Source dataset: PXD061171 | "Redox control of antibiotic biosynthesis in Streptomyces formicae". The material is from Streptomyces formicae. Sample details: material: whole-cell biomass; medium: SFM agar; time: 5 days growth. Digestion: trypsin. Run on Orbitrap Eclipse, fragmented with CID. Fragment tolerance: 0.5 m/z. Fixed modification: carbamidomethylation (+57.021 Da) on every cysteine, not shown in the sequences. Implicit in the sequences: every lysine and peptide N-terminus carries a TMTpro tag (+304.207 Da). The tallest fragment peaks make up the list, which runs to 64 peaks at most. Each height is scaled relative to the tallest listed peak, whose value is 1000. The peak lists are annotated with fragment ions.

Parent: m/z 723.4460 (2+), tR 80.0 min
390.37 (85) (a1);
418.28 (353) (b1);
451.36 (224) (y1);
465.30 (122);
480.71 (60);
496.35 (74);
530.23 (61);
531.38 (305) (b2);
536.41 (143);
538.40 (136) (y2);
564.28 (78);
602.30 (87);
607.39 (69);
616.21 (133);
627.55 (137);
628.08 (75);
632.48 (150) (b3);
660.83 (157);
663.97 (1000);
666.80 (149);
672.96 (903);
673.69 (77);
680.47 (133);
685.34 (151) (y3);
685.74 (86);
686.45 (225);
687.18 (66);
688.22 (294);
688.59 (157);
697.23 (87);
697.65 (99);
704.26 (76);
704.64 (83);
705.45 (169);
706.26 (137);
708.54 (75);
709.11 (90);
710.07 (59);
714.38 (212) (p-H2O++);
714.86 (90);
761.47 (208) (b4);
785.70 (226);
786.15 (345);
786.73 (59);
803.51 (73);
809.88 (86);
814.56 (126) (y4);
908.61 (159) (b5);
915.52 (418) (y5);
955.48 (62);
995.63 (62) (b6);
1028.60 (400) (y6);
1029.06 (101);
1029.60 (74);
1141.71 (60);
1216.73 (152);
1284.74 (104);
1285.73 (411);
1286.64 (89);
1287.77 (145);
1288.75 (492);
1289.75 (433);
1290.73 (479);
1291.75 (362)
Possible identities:
1. LITEFSK | very high
Mods: only the fixed ones
Chemical formula: C55[13C]14H114N10[15N]4O18
Monoisotopic mass: 1444.8787 Da
Share of listed intensity explained: 25%
Cleavages seen: 6 of 6
Measured neutral mass: 1444.877 Da